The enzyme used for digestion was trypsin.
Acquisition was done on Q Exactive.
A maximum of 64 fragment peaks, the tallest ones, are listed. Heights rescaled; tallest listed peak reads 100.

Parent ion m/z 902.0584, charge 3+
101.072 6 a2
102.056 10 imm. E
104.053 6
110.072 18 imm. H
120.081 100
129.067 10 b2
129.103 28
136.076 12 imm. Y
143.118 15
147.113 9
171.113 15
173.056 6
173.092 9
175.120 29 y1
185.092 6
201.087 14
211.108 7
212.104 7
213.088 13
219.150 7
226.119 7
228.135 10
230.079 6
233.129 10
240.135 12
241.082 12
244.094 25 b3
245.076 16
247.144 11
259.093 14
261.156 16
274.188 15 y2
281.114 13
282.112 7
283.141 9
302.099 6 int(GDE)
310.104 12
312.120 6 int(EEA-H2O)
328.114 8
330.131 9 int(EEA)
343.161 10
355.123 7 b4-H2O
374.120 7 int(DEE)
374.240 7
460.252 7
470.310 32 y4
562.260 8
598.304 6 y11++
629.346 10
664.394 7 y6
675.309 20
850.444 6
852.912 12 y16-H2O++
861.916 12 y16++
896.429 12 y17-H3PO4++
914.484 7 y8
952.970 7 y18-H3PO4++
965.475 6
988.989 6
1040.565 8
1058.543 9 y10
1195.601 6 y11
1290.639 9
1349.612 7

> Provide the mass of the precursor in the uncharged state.
2703.153 Da. Working: subtract the proton mass 1.00728 from the m/z, then multiply by 3.

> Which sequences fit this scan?
AGDEEEALS(ph)PDSLDHGSSYGHPVVR (0.85); AGDEEEALSPDS(ph)LDHGSSYGHPVVR (0.15)
Too few site-determining ions to place the modification firmly.

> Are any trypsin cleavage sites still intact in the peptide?
The peptide contains none.